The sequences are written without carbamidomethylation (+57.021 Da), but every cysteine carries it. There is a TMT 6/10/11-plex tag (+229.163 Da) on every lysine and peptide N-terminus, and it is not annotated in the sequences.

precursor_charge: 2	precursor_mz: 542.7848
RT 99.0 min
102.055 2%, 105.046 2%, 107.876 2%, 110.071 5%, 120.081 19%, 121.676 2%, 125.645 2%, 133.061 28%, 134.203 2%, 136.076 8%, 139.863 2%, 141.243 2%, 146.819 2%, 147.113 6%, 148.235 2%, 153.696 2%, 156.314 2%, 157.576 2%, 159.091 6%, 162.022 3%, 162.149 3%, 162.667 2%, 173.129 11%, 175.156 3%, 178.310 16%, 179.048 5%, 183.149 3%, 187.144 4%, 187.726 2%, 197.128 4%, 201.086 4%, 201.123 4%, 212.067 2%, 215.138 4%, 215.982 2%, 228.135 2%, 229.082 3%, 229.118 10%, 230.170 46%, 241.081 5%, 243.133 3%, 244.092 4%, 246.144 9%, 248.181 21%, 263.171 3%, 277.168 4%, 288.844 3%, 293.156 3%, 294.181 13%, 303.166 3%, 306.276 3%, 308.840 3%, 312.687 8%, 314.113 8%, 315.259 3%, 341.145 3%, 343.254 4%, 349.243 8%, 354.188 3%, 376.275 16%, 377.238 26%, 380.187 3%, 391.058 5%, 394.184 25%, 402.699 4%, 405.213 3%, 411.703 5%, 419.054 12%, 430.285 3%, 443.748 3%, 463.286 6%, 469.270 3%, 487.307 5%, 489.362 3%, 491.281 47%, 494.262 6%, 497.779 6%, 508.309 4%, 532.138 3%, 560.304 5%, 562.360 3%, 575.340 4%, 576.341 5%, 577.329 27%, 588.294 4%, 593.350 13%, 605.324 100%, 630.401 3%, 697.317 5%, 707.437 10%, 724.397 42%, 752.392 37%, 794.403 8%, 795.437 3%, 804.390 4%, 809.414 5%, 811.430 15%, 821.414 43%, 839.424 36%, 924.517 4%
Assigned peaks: y1 +N at 133.061, y2 +L at 246.144, b1 +F at 377.238, b2 +N at 491.281, b3 +N at 605.324, b4 +F at 752.392, b5 +S at 839.424, y2-H2O at 228.135, y2-NH3 at 229.118, b3-NH3 at 588.294, b5-H2O at 821.414, a1 at 349.243, a2 at 463.286, a3 at 577.329, a4 at 724.397, a5 at 811.430, internal SL-CO at 173.129, internal SL at 201.123, Imm-F at 120.081, whole tag at 230.170
Best hit: FNNFSLN (confidence 98%)
Chemical formula: C47[13C]4H74N11[15N]O14 | Precursor mass error: -0.1 ppm | Precursor neutral mass: 1083.555 Da | Specificity: one end was not made by the enzyme | Residues the ladder does not order: none

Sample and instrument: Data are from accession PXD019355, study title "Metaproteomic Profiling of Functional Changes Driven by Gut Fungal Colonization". The sample originates from Mus musculus. Peptides were generated by digestion with trypsin. Acquisition details: instrument Orbitrap Fusion Lumos, fragmentation HCD.